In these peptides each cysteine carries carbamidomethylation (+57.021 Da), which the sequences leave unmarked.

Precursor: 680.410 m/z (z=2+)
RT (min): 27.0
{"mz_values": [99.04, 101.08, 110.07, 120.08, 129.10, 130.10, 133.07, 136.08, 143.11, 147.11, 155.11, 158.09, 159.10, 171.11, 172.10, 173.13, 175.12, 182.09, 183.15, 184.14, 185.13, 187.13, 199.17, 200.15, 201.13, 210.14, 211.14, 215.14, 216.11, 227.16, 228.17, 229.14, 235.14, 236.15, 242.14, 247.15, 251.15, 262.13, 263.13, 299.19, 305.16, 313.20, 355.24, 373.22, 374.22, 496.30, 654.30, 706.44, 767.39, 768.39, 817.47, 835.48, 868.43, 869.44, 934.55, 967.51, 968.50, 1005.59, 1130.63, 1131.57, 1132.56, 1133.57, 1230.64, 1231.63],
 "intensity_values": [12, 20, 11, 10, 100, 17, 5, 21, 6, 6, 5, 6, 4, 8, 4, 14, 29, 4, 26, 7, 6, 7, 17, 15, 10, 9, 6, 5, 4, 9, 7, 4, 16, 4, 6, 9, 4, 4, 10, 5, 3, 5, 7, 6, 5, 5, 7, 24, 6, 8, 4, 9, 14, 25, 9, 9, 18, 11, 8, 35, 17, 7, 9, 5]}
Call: LLQAVEPIHLAR
P(correct): 0.99
PTMs: none
Formula: C62H106N18O16
Fragment ions:
175.12 y1
496.30 y4
706.44 y6
835.48 y7
934.55 y8
1005.59 y9
355.24 b3
158.09 y1-NH3
817.47 y7-H2O
110.07 imm(H)
Likely also present: KVYVTLTCAFR [z=2] - b2 228.17, y5 654.30, y6 767.39, y7 868.43, y8 967.51

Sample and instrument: The biological source of the sample is Mus musculus. The study asks how diabetes changes the retinal proteome and O-glycoproteome in mice. Retinas from streptozotocin-induced diabetic and vehicle-treated control mice were taken 12 weeks after injection and analysed by global GeLC-MS/MS proteomics, with a separate O-glycan enriched workflow. Experimental condition: strain: C57BL/6J; material: retina; extract: global proteome (no glycan enrichment). The proteins had been digested by trypsin. Note that the instrument was LTQ Orbitrap Velos.